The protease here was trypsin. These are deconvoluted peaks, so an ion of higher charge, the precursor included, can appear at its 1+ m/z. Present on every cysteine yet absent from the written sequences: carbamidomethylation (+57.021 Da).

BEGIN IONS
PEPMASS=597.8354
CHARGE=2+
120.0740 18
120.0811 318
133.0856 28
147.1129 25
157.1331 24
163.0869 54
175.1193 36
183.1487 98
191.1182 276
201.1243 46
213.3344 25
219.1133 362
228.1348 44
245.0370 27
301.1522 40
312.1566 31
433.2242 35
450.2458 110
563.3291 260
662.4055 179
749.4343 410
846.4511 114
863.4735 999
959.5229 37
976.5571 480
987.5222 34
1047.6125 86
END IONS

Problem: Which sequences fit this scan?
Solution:
1) FAINSVLFQR, firm

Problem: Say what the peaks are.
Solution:
- 175.1193: y1
- 450.2458: y3
- 563.3291: y4
- 662.4055: y5
- 749.4343: y6
- 863.4735: y7
- 976.5571: y8
- 1047.6125: y9
- 219.1133: b2
- 433.2242: y3-NH3
- 846.4511: y7-NH3
- 959.5229: y8-NH3
- 191.1182: a2
- 228.1348: int(IN)
- 301.1522: int(NSV)
- 120.0811: immonium F